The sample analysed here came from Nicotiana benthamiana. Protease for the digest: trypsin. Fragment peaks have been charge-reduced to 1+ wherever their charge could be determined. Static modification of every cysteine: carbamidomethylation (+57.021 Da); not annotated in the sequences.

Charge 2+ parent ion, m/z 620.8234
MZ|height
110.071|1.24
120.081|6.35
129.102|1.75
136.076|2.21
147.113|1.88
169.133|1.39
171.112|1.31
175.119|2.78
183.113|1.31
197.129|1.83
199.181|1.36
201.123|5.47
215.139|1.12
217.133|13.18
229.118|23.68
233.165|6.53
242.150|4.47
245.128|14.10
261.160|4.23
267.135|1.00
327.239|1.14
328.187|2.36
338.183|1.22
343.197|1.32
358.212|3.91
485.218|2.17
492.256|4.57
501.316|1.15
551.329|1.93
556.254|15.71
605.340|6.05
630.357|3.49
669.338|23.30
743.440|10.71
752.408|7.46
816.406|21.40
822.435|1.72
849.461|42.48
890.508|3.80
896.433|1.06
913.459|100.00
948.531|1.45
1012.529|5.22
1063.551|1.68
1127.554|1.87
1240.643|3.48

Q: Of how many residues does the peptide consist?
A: The peptide is 10 residues long.

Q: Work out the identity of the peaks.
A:
  175.119 y1+
  338.183 y2+
  485.218 y3+
  556.254 y4+
  669.338 y5+
  816.406 y6+
  913.459 y7+
  1012.529 y8+
  1127.554 y9+
  229.118 b2+
  328.187 b3+
  492.256 y4-CH4SO+
  605.340 y5-CH4SO+
  752.408 y6-CH4SO+
  849.461 y7-CH4SO+
  896.433 y7-NH3+
  948.531 y8-CH4SO+
  1063.551 y9-CH4SO+
  201.123 a2+
  1240.643 precursor+
  169.133 int(VP-CO)
  197.129 int(VP)
  217.133 int(PF-CO)
  233.165 int(FI-CO)
  245.128 int(PF)
  261.160 int(FI)
  358.212 int(PFI)
  120.081 F immonium
  136.076 Y immonium

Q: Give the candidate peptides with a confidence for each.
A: LDVPFIAM(ox)YR
Probability: 0.99